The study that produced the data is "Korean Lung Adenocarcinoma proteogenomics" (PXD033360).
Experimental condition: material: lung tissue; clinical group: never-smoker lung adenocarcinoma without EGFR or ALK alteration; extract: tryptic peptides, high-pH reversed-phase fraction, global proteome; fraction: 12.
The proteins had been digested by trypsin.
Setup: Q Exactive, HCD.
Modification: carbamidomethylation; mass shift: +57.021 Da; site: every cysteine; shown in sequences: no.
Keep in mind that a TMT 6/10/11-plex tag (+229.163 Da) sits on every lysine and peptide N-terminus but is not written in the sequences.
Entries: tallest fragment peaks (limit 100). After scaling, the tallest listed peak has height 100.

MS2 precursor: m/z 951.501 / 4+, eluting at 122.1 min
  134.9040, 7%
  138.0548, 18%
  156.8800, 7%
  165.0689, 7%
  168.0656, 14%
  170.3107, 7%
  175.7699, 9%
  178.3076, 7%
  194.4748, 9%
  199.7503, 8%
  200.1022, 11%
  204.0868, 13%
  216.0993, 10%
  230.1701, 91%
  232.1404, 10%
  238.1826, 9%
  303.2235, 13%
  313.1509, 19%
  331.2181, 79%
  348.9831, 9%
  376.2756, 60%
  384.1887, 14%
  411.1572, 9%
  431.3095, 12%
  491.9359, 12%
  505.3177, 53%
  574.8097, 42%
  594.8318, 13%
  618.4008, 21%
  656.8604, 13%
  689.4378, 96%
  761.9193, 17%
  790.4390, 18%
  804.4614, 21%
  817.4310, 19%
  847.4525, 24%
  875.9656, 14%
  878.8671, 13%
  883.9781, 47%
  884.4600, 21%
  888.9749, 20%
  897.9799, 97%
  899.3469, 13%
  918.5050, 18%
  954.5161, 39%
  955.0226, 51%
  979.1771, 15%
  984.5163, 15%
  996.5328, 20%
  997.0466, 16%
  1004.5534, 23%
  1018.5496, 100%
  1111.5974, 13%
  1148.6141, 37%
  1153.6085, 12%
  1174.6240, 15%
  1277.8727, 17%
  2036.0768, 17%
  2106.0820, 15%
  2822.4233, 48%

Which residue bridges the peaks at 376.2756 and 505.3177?
They sit 129.0421 apart, and that matches glutamate (E) (residue mass 129.0426).

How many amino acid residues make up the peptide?
Its length is 31 residues.

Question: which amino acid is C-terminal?
Residue: lysine (K).

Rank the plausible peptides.
TPSSSQPERLPIGNTIQPSQAATFM[+15.9949]NDAIEK 0.99

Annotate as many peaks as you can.
376.2756 is y1, 505.3177 is y2, 618.4008 is y3, 689.4378 is y4, 804.4614 is y5, 918.5050 is y6, 331.2181 is b1, 817.4310 is b6, 656.8604 is b10(2+), 761.9193 is b12(2+), 790.4390 is b13(2+), 847.4525 is b14(2+), 897.9799 is b15(2+), 954.5161 is b16(2+), 2036.0768 is b17, 1018.5496 is b17(2+), 1174.6240 is b20(2+), 1148.6141 is y8-CH4SO, 888.9749 is b15-H2O(2+), 303.2235 is a1, 200.1022 is int(QA), 216.0993 is int(SQ), 313.1509 is int(SQP), 384.1887 is int(PSQA), 230.1701 is intact tag, 955.0226 is b16(2+) 13C

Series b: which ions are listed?
b1, b6, b10, b12, b13, b14, b15, b16, b17 and b20.

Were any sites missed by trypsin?
Missed cleavage count: 1; located after R9.